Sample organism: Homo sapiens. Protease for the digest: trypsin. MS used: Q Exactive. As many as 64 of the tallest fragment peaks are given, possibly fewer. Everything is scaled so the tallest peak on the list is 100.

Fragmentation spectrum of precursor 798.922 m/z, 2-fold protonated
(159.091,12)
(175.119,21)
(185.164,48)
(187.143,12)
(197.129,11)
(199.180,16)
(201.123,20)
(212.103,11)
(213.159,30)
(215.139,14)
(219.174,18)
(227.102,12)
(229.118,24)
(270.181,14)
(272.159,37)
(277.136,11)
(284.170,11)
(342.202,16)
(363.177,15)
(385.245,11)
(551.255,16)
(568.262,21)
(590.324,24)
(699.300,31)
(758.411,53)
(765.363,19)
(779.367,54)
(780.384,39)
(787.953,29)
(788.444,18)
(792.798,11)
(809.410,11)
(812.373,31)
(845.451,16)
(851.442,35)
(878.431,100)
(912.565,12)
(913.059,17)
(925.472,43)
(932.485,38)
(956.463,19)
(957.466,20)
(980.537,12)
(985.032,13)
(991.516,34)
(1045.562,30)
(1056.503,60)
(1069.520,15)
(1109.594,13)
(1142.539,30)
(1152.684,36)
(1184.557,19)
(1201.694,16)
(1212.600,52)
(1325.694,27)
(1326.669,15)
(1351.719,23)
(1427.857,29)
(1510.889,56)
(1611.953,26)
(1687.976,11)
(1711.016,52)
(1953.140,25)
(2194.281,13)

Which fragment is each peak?
1056.503 y8; 1212.600 y9; 925.472 y7; 272.159 b3; 699.300 y5; 812.373 y6; 1325.694 y10; 568.262 y4; 385.245 b4

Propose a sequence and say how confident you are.
1. SAILK[Formyl]MILMYEEK (prob. 90%)